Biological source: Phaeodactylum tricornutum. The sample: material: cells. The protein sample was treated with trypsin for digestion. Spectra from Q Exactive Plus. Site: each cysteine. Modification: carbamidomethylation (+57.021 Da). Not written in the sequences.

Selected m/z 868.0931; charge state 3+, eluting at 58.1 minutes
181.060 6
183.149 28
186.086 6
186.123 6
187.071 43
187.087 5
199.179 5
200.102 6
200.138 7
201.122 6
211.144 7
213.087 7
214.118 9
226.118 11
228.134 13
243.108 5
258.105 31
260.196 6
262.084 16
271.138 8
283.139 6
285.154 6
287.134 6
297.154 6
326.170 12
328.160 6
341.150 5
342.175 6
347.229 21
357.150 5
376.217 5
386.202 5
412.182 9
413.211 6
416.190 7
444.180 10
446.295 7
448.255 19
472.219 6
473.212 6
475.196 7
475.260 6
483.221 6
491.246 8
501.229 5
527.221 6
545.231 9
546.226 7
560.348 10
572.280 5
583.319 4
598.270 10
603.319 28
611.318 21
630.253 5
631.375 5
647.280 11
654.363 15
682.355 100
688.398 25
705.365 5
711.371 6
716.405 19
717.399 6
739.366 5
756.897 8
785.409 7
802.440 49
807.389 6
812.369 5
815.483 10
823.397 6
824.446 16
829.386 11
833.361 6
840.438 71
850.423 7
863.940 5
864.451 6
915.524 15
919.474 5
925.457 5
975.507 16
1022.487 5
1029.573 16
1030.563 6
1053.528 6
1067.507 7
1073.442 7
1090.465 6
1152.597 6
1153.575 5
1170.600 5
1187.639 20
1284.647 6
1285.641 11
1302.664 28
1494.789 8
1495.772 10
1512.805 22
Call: DAAWTANVNM(ox)PIDGTNINGANVSIK
Confidence in the match: 0.99
Also possible: -
Mods: oxidation on M10 | Precursor error: +3.1 ppm | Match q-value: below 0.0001 | Residues the ladder does not order: D1-A2, A6-V8, N9-M10, P11-I12, G14-T15, I24-K25
Ions assigned:
  260.20 y2+
  347.23 y3+
  446.30 y4+
  560.35 y5+
  631.38 y6+
  688.40 y7+
  802.44 y8+
  915.52 y9+
  1029.57 y10+
  1187.64 y12+
  1302.66 y13+
  1512.81 y15+
  756.90 y15++
  187.07 b2+
  258.11 b3+
  444.18 b4+
  545.23 b5+
  829.39 b8+
  1090.47 b10+
  785.41 y8-NH3+
  1170.60 y12-NH3+
  1284.65 y13-H2O+
  1285.64 y13-NH3+
  1494.79 y15-H2O+
  1495.77 y15-NH3+
  527.22 b5-H2O+
  598.27 b6-H2O+
  812.37 b8-NH3+
  1073.44 b10-NH3+
  416.19 a4+
  243.11 int. NGA
  285.15 int. ANV
  287.13 int. TAN
  326.17 int. PID
  328.16 int. NVN
  342.18 int. NIN
  357.15 int. NGAN
  386.20 int. TANV
  472.22 int. NM(ox)PI
  473.21 int. WTAN
  475.20 int. NVNM(ox)